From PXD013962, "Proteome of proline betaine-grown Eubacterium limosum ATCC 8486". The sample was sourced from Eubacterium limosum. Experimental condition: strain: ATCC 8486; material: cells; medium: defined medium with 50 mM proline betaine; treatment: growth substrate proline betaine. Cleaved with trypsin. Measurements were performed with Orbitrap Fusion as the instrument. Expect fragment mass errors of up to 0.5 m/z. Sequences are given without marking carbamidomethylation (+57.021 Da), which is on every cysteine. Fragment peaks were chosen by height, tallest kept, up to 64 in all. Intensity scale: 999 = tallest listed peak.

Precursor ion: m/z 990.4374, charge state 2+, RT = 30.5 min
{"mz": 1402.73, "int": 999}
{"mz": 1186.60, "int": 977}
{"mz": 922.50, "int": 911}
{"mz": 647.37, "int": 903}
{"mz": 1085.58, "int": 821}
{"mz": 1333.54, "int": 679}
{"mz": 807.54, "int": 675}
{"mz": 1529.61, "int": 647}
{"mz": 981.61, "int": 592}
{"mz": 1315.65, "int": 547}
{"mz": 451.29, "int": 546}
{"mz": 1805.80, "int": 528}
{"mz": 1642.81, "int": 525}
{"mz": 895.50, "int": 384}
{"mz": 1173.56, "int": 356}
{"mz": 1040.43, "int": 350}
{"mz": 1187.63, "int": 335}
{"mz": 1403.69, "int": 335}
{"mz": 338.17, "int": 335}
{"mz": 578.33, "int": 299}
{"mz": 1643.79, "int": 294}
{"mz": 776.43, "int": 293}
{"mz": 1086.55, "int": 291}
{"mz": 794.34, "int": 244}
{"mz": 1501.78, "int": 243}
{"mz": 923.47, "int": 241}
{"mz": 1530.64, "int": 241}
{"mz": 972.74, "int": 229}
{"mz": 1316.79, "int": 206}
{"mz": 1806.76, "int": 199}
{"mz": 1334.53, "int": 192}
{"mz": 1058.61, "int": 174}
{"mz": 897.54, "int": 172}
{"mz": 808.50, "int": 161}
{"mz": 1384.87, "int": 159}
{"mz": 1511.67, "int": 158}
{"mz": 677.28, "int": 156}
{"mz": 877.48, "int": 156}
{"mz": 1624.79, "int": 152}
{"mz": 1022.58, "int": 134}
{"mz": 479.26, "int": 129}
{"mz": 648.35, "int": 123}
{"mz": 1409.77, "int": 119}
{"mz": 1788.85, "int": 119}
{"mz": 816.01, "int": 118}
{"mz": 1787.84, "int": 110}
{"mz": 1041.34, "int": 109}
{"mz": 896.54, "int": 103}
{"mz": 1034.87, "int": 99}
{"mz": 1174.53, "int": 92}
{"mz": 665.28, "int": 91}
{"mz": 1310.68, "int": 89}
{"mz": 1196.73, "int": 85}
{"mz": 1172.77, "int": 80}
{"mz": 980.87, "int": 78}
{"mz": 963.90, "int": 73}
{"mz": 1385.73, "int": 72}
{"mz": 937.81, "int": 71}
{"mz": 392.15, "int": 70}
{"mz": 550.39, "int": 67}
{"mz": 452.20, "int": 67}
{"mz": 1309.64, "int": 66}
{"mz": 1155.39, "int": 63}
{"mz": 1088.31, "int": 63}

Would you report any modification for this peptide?
No modification to report.

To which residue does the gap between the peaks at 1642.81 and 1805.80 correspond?
The peaks are 162.99 apart, matching tyrosine (Y) with residue mass 163.06.

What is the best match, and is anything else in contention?
DAYEVSETYDCPVLYR
Assignment confidence: confident, 99%

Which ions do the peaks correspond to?
y_2 338.17
y_3 451.29
y_3 isotope 452.20
b_4 479.26
y_4 550.39
b_5 578.33
y_5 647.37
y_5 isotope 648.35
b_6 665.28
b_7-H2O 776.43
b_7 794.34
y_6 807.54
y_6 isotope 808.50
y_13++ 816.01
b_8-H2O 877.48
b_8 895.50
b_8 isotope 896.54
y_14++ 897.54
y_7 922.50
y_7 isotope 923.47
p-H2O++ 981.61
b_9-H2O 1040.43
b_9-H2O isotope 1041.34
b_9 1058.61
y_8 1085.58
y_8 isotope 1086.55
b_10-H2O 1155.39
b_10 1173.56
b_10 isotope 1174.53
y_9 1186.60
y_9 isotope 1187.63
y_10 1315.65
y_10 isotope 1316.79
b_11 1333.54
b_11 isotope 1334.53
y_11 1402.73
y_11 isotope 1403.69
y_12 1501.78
b_13-H2O 1511.67
b_13 1529.61
b_13 isotope 1530.64
b_14-H2O 1624.79
b_14 1642.81
b_14 isotope 1643.79
b_15-H2O 1787.84
b_15-H2O isotope 1788.85
b_15 1805.80
b_15 isotope 1806.76